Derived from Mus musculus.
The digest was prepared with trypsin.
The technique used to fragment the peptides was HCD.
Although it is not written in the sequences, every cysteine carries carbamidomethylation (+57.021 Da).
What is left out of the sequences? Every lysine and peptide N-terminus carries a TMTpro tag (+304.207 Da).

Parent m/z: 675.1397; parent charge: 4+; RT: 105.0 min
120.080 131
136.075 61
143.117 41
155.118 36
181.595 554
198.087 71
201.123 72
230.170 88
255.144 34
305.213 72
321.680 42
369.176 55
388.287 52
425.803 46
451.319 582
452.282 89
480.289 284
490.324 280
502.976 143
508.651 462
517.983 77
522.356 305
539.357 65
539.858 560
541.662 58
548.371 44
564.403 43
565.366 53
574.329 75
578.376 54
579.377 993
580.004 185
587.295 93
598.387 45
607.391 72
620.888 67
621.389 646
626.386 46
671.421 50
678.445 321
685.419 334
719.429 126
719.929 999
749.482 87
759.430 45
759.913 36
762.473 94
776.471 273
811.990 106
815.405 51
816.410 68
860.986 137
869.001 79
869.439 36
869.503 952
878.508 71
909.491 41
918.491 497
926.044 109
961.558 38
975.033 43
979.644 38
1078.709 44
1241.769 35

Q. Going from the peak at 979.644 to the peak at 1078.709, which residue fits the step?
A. Here the gap is 99.065, a match for valine (V) with its residue mass of 99.068.

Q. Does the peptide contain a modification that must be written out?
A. Yes. Modification(s): phosphorylation on S7.

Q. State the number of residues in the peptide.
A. 16 amino acid residues.

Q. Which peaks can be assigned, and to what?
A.
451.319	y1 +K
522.356	y2 +A
579.377	y3 +G
678.445	y4 +V
749.482	y5 +A
425.803	b2 2+ +KL
979.644	b3 +E
490.324	b3 2+
1078.709	b4 +V
539.858	b4 2+
1241.769	b5 +Y
621.389	b5 2+
685.419	b6 2+ +Q
860.986	b9 2+ +S[+79.9663]IA
918.491	b10 2+ +D
975.033	b11 2+ +L
719.929	b7-H3PO4 2+
759.913	b7-H2O 2+
776.471	b8-H3PO4 2+
811.990	b9-H3PO4 2+
869.503	b10-H3PO4 2+
909.491	b10-H2O 2+
926.044	b11-H3PO4 2+
961.558	b12-H3PO4 2+
136.075	Y immonium
305.213	intact tag

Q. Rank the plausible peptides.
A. KLEVYQS[+79.9663]IADLAVGAK (prob. 0.99)